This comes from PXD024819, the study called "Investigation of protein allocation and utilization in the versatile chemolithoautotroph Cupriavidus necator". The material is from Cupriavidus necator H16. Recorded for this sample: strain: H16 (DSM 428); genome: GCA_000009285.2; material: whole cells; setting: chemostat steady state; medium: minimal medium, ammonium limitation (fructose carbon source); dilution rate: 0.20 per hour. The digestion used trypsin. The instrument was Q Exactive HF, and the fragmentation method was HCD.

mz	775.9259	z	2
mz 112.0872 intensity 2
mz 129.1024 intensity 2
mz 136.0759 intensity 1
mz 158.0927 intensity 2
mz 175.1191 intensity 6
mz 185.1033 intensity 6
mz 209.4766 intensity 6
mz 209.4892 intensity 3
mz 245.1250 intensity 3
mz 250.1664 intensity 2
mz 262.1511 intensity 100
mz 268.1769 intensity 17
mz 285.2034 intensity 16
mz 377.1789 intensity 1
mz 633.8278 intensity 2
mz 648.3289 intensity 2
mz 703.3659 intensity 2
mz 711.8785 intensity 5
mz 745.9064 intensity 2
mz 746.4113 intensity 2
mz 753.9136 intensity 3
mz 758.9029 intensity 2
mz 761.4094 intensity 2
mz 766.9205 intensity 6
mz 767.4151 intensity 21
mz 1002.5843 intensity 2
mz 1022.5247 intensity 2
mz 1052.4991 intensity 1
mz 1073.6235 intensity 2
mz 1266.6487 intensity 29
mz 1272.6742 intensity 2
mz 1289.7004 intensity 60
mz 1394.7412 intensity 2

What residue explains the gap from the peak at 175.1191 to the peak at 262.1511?
The distance between the peaks is 87.0320, which fits the residue mass of serine (S), 87.0320.

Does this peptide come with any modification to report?
No, there is none to report.

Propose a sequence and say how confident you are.
KRPFFNIVATDSR [confident]

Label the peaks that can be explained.
immonium R-NH3	112.0872
y1-NH3+	158.0927
y1+	175.1191
y2-NH3+	245.1250
y2+	262.1511
b2-NH3+	268.1769
b2+	285.2034
y3+	377.1789
y11++	633.8278
y6+	648.3289
y12-NH3++	703.3659
y12++	711.8785
y7+	761.4094
parent-H2O++	766.9205
parent-NH3++	767.4151
b8+	1002.5843
y9+	1022.5247
b9+	1073.6235
y11+	1266.6487
b11-NH3+	1272.6742
b11+	1289.7004

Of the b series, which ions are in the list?
b2, b8, b9 and b11.

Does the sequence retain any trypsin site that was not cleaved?
The number of missed sites is 1: after K1.